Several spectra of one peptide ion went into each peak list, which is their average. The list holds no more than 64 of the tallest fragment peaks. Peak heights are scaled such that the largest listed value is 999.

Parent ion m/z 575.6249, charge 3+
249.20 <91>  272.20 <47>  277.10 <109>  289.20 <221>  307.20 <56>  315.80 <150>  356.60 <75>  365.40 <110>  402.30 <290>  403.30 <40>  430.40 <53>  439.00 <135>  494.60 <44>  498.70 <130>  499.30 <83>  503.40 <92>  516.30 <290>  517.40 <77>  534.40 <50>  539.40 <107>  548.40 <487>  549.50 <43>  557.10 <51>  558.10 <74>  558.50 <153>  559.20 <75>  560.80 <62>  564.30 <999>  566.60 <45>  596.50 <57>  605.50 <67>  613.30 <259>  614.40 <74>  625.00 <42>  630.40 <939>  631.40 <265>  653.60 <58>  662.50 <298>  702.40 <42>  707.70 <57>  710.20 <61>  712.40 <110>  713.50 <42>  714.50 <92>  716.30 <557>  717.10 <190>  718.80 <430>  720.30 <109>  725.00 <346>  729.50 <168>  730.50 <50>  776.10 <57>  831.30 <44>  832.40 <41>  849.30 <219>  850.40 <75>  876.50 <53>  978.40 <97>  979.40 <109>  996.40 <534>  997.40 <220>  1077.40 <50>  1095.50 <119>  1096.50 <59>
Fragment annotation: y2 = 289.20, y3 = 402.30, y4 = 516.30, y5 = 630.40, y5++ = 315.80, y6 = 729.50, y6++ = 365.40, y7 = 876.50, y7++ = 439.00, y8++ = 503.40, y10++ = 625.00, y12++ = 725.00, b2 = 277.10, b6 = 720.30, b7 = 849.30, b8 = 996.40, b8++ = 498.70, b9 = 1095.50, b9++ = 548.40, b10++ = 605.50, b11++ = 662.50, b12++ = 718.80, b13++ = 776.10, y2-NH3 = 272.20, y5-NH3 = 613.30, y6-NH3 = 712.40, b6-H2O = 702.40, b8-H2O = 978.40, b9-H2O++ = 539.40, b10-H2O++ = 596.50, a2 = 249.20, y3 13C = 403.30, y4 13C = 517.40, y5-NH3 13C = 614.40, y5 13C = 631.40, y6-NH3 13C = 713.50, y6 13C = 730.50, b7 13C = 850.40, b8 13C = 997.40, b9 13C = 1096.50
Proposed sequence: YLSLNEEFVNNLNR
Estimated confidence: almost certain, 99%
Molecular formula: C76H117N21O25
Calculated monoisotopic mass: 1723.8529 Da

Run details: organism=Rattus norvegicus. Method used for fragmentation: CID. MS2 resolution: low (0.5 m/z tolerance).